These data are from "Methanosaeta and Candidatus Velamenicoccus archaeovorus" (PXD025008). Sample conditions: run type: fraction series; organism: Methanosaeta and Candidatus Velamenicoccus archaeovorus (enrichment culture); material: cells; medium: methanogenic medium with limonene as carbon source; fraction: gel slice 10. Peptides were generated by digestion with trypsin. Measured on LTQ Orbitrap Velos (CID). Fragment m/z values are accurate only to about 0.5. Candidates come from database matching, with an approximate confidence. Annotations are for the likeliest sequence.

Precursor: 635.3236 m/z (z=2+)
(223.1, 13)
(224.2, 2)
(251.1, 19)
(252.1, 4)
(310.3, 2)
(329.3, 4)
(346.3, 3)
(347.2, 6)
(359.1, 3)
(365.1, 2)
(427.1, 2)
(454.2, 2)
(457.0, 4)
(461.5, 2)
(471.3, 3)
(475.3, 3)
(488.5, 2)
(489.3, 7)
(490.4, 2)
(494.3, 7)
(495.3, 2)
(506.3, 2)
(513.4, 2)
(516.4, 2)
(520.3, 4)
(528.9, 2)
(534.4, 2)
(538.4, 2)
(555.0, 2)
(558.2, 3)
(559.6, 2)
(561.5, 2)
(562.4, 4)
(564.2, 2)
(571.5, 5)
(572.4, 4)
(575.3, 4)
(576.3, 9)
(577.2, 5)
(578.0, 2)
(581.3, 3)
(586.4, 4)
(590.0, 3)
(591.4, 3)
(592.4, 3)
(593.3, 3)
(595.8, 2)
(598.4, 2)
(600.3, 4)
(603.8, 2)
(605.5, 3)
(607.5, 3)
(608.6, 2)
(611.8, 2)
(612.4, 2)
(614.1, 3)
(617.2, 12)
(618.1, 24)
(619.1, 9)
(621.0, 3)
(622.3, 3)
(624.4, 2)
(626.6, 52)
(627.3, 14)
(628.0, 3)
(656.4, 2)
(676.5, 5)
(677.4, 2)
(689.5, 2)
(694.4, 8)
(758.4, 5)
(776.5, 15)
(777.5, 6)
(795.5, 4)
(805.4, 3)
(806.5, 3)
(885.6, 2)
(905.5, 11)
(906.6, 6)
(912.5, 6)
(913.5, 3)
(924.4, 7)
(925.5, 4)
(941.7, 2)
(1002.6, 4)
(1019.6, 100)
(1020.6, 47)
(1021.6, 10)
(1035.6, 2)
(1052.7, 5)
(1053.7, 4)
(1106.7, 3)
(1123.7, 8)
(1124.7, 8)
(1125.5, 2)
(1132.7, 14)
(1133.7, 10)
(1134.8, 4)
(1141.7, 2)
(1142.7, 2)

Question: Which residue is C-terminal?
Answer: K, that is, lysine.

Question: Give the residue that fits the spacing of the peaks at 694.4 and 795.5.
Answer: Gap 101.1: threonine (T), residue mass 101.0.

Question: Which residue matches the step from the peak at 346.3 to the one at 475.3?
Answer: Gap: 129.0 | Match: glutamate (E) | Residue mass: 129.0

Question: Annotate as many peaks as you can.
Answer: 346.3 -> y_3; 475.3 -> y_4; 576.3 -> y_5; 689.5 -> y_6; 776.5 -> y_7; 905.5 -> y_8; 1019.6 -> y_9; 1132.7 -> y_10; 251.1 -> b_2; 494.3 -> b_4; 581.3 -> b_5; 694.4 -> b_6; 795.5 -> b_7; 924.4 -> b_8; 1123.7 -> b_10; 329.3 -> y_3-NH3; 758.4 -> y_7-H2O; 1002.6 -> y_9-NH3; 347.2 -> b_3-H2O; 676.5 -> b_6-H2O; 626.6 -> parent-H2O++; 495.3 -> b_4 M+1; 925.5 -> b_8 M+1; 1020.6 -> y_9 M+1; 1133.7 -> y_10 M+1

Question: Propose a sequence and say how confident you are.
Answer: HINESITEQAK, probability 0.99

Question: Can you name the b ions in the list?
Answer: b2, b4, b5, b6, b7, b8 and b10.